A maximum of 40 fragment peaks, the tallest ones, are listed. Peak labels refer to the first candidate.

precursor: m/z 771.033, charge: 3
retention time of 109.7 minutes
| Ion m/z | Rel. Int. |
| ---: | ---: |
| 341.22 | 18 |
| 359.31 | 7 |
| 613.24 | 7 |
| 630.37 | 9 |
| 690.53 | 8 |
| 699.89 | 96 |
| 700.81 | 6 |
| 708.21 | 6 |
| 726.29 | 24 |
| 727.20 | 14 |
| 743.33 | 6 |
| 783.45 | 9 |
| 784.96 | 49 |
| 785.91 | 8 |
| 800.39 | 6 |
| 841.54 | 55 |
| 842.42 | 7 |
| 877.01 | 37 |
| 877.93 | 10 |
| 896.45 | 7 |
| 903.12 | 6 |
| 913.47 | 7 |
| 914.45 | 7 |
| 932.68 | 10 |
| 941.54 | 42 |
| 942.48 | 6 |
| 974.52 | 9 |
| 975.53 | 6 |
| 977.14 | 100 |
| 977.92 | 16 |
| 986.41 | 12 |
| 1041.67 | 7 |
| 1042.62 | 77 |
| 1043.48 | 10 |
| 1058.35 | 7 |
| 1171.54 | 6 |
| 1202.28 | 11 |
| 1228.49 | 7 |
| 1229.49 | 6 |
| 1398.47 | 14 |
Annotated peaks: 341.22 y2 | 986.41 y7 | 1202.28 y9 | 1398.47 y11 | 699.89 y11++ | 784.96 y13++ | 841.54 y14++ | 877.01 y15++ | 941.54 y16++ | 977.14 y17++ | 1042.62 y18++ | 359.31 b3 | 630.37 b6 | 743.33 b7 | 800.39 b8 | 913.47 b9 | 932.68 y16-H2O++ | 613.24 b6-NH3 | 726.29 b7-NH3 | 783.45 b8-NH3 | 896.45 b9-NH3 | 727.20 b7-NH3 M+1
Match: NLMAEALGIPVTDHTYEDC[Carbamidomethyl]R[Label:13C(6)] (confident, 99%)
Mods: carbamidomethylation on C19 and a heavy SILAC label on R20
Bond coverage: 11 of 19
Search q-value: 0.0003
Source protein: Lysophosphatidylcholine acyltransferase 2 (LPCAT2, Q7L5N7)

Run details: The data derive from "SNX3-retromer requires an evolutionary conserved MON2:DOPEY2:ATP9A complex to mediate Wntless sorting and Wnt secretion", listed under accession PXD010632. The sample was prepared from Homo sapiens. The study identifies interaction partners of the retromer-associated sorting nexin SNX3 in human cells to understand how SNX3-retromer sorts the Wnt chaperone Wntless. GFP, GFP-SNX3 and GFP-SNX12 expressing RPE-1 cells were SILAC-labelled, immunoisolated with GFP traps, pooled and analysed together in one multiplexed LC-MS/MS dataset. The sample: strain: RPE-1; material: cell lysate; extract: GFP nanotrap immunoprecipitation; silac channels: GFP (light), GFP-SNX3 (medium), GFP-SNX12 (heavy). The protease here was trypsin. Recorded with CID fragmentation (instrument: LTQ Orbitrap Velos). Fragment masses are of low resolution, good to about 0.5 m/z.